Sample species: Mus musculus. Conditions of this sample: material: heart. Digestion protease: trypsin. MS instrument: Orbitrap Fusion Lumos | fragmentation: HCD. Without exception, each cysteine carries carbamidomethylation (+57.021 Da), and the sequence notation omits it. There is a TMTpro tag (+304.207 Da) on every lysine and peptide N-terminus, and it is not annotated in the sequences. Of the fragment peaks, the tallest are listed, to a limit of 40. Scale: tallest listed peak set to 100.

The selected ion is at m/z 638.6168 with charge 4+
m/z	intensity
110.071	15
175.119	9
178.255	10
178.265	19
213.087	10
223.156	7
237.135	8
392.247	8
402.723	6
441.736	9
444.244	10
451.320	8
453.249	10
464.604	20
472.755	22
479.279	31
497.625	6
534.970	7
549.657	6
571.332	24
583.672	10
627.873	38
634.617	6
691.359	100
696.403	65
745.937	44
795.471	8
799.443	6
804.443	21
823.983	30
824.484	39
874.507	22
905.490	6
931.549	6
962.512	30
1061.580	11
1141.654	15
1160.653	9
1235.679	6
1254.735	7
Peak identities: y1 (175.119) | y6 (1141.654) | y6^2+ (571.332) | y7 (1254.735) | y7^2+ (627.873) | y8^2+ (696.403) | y8^3+ (464.604) | y9^2+ (745.937) | y9^3+ (497.625) | y10^2+ (795.471) | y11^2+ (823.983) | y11^3+ (549.657) | y12^2+ (874.507) | b1 (392.247) | b2 (479.279) | b4 (691.359) | b5 (804.443) | b6 (905.490) | b7 (962.512) | b8 (1061.580) | b9 (1160.653) | int(PD) (213.087) | int(VH) (237.135) | H immonium (110.071) | y11^2+ iso1 (824.484)
Ranking:
  SSPDLTGVVHIYEELKR [99%]
Precursor error: +3.1 ppm
Intensity explained: 80%
Backbone bonds with an ion: 11 of 16
Source protein: TOM1-like protein 2 (Tom1l2, Q5SRX1)
Neutral mass: 2550.438 Da